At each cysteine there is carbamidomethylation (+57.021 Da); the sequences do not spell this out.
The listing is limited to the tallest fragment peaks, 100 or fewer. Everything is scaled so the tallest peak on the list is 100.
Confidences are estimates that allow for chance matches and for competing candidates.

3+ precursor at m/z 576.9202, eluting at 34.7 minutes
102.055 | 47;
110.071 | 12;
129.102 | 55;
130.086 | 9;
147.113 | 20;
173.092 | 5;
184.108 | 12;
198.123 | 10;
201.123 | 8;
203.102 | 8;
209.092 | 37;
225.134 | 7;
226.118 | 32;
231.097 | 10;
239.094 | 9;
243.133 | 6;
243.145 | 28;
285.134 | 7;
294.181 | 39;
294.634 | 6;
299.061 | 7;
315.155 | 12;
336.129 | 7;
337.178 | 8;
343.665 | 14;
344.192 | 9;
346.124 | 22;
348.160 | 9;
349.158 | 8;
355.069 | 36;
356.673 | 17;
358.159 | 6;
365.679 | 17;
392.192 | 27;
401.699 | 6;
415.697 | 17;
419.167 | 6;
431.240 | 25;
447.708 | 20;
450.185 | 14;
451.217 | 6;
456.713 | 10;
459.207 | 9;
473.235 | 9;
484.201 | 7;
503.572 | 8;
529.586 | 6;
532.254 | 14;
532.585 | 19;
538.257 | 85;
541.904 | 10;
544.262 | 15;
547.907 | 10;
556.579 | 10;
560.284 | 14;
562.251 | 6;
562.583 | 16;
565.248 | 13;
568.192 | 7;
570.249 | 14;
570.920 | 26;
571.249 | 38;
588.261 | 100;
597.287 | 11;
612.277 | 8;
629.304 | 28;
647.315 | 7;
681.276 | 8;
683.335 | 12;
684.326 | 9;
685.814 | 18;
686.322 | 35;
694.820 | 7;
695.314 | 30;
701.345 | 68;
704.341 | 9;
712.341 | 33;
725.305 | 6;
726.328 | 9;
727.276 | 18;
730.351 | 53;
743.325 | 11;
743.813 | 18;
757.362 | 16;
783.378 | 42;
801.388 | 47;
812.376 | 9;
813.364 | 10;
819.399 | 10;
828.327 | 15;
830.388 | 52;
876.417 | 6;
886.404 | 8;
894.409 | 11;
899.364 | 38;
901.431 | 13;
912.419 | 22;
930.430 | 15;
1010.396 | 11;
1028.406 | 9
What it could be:
  NKTEDLEATS(+79.97)EHFK [98%]
Chemical formula: C70H110N19O30P | Calculated monoisotopic mass: 1727.7404 Da | Precursor error: -0.9 ppm | Intensity explained: 58% | Bond coverage: 12 of 13 | Protein match: Vesicle-associated membrane protein 8 (VAMP8, Q9BV40) | Measured neutral mass: 1727.739 Da
Ion assignments: 102.055 imm(E), 110.071 imm(H), 129.102 y1-18, 130.086 y1-17, 147.113 y1, 173.092 AT internal, 203.102 TE-28 internal, 225.134 b2-18, 226.118 b2-17, 231.097 TE internal, 243.133 LE internal, 243.145 b2, 285.134 HF internal, 294.181 y2, 294.634 b5(2+), 315.155 y5-98(2+), 344.192 b3, 346.124 TED internal, 358.159 EDL internal, 365.679 y6-98(2+), 415.697 b7(2+), 431.240 y3, 450.185 y7(2+), 451.217 b8(2+), 459.207 TEDL internal, 473.235 b4, 544.262 precursor-98(3+), 560.284 y4, 570.249 b5-18, 570.920 precursor-18(3+), 571.249 y9(2+), 588.261 b5, 629.304 y5-98, 683.335 b6-18, 694.820 y12-98(2+), 701.345 b6, 727.276 y5, 730.351 y6-98, 743.813 y12(2+), 801.388 y7-98, 812.376 b7-18, 813.364 b7-17, 828.327 y6, 830.388 b7, 899.364 y7, 901.431 b8, 930.430 y8-98, 1010.396 y8-18, 1028.406 y8

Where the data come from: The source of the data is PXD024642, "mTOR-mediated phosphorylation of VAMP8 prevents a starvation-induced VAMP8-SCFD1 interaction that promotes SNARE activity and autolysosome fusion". The sample comes from Homo sapiens. Protein cleavage by trypsin. Mass spectrometer: LTQ Orbitrap. Fragmentation method: HCD.